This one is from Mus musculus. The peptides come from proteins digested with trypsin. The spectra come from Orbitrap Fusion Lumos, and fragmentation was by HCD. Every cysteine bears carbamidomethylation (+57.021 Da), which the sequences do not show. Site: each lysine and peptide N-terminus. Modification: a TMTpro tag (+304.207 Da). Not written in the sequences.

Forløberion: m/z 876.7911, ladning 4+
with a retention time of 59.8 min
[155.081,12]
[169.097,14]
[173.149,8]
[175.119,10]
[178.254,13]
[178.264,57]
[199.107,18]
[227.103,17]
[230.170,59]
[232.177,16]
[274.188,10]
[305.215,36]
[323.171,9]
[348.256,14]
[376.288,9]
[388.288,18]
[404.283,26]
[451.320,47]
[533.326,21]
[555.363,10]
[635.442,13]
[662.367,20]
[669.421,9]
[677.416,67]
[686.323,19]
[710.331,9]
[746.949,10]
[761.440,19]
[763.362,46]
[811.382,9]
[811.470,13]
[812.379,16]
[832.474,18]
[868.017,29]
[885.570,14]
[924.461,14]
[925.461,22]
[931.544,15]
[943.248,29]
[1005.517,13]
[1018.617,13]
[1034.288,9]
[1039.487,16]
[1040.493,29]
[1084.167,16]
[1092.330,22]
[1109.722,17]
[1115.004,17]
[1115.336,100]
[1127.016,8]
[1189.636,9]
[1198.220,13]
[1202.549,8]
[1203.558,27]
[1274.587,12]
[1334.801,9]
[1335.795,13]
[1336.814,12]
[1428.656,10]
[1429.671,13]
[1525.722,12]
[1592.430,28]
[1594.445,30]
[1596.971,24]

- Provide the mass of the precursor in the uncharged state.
  3503.135 Da, obtained as 4 × (m/z − 1.00728).

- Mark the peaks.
  305.215  tag ion
376.288  a1
404.283  b1
451.320  y1
533.326  b2
555.363  y4++
662.367  b3
669.421  y6++
677.416  y3
746.949  b8++
761.440  b4
811.470  b9++
832.474  b5
868.017  b10++
885.570  y7++
931.544  b6
943.248  b14+++
1018.617  b16+++
1034.288  y16+++
1084.167  b11++
1109.722  y4
1198.220  b13++

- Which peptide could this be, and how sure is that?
  VEEVAVKEEIKVEKPEK (confidence 0.99)

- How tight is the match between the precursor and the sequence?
  m/z (calc) = 876.7896; error = +1.7 ppm.